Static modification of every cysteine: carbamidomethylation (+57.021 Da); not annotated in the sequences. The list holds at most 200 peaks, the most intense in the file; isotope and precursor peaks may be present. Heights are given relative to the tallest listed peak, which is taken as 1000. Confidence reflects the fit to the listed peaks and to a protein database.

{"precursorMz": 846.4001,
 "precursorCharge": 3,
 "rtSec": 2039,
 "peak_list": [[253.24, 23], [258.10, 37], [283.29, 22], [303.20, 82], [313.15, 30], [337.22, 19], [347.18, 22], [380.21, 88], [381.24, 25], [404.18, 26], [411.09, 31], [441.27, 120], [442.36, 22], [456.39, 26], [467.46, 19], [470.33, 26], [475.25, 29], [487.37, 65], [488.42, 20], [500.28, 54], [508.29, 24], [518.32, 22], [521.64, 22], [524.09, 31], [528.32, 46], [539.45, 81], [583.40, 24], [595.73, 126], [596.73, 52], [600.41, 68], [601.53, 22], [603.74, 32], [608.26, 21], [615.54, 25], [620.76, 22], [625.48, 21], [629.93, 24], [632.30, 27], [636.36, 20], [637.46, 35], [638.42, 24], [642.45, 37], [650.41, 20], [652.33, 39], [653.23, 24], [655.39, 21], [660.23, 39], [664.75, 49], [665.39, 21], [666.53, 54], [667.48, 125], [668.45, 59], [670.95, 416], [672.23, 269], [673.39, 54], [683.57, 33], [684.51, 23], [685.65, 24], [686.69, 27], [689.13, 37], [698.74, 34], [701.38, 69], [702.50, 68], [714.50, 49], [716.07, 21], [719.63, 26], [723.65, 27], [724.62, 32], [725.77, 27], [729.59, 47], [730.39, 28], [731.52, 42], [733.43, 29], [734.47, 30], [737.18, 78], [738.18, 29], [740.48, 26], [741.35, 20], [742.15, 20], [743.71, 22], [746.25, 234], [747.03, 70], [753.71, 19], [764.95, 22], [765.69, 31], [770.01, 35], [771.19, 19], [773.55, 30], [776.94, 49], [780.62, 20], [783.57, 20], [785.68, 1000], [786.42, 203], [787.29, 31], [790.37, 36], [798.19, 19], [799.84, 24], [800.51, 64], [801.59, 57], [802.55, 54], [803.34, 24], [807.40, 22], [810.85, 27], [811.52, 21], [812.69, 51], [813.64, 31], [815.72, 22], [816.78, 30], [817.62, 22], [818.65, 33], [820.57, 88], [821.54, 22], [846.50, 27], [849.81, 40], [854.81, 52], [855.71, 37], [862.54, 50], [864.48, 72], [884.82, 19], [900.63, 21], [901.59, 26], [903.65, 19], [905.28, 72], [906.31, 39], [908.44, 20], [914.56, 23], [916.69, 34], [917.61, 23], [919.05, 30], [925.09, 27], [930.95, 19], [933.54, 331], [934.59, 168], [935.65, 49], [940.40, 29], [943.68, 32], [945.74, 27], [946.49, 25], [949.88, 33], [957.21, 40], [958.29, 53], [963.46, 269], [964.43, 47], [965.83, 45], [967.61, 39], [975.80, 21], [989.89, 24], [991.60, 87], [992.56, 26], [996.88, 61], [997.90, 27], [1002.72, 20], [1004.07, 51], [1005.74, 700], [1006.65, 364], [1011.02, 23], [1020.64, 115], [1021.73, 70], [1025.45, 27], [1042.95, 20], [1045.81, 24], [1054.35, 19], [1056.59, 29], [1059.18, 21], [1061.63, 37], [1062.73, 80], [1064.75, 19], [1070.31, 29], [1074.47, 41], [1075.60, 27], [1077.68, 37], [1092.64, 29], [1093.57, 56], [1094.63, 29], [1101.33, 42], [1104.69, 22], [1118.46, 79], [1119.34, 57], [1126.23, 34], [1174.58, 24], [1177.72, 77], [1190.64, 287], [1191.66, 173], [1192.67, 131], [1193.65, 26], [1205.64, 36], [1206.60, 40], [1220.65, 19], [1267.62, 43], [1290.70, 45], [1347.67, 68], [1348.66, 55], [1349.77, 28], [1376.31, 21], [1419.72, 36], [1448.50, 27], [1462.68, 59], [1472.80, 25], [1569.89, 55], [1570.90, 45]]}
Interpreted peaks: y(2)+ at 303.20, y(14)++ at 785.68, y(8)+ at 933.54, y(8)+ 13C at 934.59, y(9)+ at 1093.57, y(9)+ 13C at 1094.63, y(10)+ at 1190.64, y(10)+ 13C at 1191.66, b(13)+ at 1347.67, b(13)+ 13C at 1348.66, y(13)+ at 1472.80, y(14)+ at 1569.89, y(14)+ 13C at 1570.90
Top hit: CSAPEPSQ[Ammonia-loss]KPPGKPCPGLAYEQR (55%); anything else (45%)
Neutral mass: 2536.178 Da

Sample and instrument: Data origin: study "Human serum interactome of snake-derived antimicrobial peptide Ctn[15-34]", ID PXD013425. The sample was prepared from Homo sapiens. Proteins were subjected to digestion with trypsin. Instrument and fragmentation method: LTQ Orbitrap Velos, CID. MS2 resolution: low (0.5 m/z tolerance).